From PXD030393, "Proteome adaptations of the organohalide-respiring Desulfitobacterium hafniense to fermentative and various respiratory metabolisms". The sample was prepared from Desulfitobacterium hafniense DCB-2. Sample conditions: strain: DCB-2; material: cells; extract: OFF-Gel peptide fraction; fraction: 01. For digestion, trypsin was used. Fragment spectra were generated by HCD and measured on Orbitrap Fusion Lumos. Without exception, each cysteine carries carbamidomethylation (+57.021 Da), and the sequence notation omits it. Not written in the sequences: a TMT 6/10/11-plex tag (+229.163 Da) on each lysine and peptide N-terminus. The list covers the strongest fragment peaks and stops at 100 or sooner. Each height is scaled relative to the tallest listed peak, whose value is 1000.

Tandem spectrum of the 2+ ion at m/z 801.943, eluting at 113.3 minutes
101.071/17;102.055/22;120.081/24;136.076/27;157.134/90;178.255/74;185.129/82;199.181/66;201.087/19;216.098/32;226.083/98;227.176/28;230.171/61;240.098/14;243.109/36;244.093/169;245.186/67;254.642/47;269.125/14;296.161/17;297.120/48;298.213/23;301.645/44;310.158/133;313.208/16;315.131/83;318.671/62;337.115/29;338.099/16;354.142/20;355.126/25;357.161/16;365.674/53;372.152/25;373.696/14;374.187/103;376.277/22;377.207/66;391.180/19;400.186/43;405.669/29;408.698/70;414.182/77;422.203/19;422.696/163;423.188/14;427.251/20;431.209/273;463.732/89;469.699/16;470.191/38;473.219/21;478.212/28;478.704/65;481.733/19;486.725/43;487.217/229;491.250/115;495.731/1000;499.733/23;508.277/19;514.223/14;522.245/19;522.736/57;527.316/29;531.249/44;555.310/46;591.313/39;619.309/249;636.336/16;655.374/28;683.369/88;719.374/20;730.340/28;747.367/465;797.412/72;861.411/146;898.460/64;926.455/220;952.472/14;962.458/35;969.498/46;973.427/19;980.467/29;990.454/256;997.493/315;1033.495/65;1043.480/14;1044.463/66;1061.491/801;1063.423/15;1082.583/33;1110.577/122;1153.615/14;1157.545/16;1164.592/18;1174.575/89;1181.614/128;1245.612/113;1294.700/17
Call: M[Oxidation]NQQNEAIAILL (very high, 99%)
PTMs: oxidation on M1
Theoretical neutral mass: 1601.8650 Da
Source protein: Cytoplasmic chaperone TorD family protein (Dhaf_4691, B8FXT7)
Protein's organism: Desulfitobacterium hafniense
Observed mass: 1601.871 Da
Termini: one end was not made by the enzyme
Residues whose order the peaks leave open: none
Explained peaks: 101.071 = imm. Q; 102.055 = imm. E; 227.176 = y2-H2O; 230.171 = intact tag; 245.186 = y2; 297.120 = int NEA-H2O; 298.213 = int IAI; 315.131 = int NEA; 354.142 = int QNE-H2O; 372.152 = int QNE; 377.207 = b1; 427.251 = b2-CH4SO; 491.250 = b2; 555.310 = b3-CH4SO; 591.313 = a3; 619.309 = b3; 683.369 = b4-CH4SO; 719.374 = a4; 730.340 = b4-NH3; 747.367 = b4; 797.412 = b5-CH4SO; 861.411 = b5; 926.455 = b6-CH4SO; 962.458 = a6; 973.427 = b6-NH3; 990.454 = b6; 997.493 = b7-CH4SO; 1033.495 = a7; 1043.480 = b7-H2O; 1044.463 = b7-NH3; 1061.491 = b7; 1110.577 = b8-CH4SO; 1157.545 = b8-NH3; 1174.575 = b8; 1181.614 = b9-CH4SO; 1245.612 = b9; 1294.700 = b10-CH4SO